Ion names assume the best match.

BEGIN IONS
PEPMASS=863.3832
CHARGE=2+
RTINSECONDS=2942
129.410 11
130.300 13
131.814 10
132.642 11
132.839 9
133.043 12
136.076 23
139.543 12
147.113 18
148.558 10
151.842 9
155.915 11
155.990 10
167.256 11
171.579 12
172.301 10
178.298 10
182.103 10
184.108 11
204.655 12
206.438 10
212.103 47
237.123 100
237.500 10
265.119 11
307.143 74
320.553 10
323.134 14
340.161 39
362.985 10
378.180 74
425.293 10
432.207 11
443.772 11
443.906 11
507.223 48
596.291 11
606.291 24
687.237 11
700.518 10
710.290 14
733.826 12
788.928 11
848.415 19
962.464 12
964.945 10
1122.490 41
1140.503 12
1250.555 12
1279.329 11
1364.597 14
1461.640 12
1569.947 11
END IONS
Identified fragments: {"y1": 147.113, "y2": 307.143, "y3": 378.180, "y4": 507.223, "y5": 606.291, "y7": 848.415, "y8": 962.464, "y9": 1122.490, "y10": 1250.555, "y11": 1364.597, "y12": 1461.640, "b2": 265.119, "a2": 237.123, "int(PN-CO)": 184.108, "int(PN)": 212.103, "int(PNQ)": 340.161, "immonium C(cam)": 133.043, "immonium Y": 136.076}
Candidate sequences: {"TYPNQC(cam)NLEVEAC(cam)K": "confident"}
Mods: carbamidomethylation on C6 and carbamidomethylation on C13; Formula: C71H112N20O26S2; Calculated mass: 1724.7498 Da; Cleavages seen: 11 of 13; Neutral mass: 1724.752 Da; Residues whose order the peaks leave open: T1-Y2, L8-E9

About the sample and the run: The peptides come from proteins digested with trypsin. The mass spectrometer used for acquisition was Q Exactive.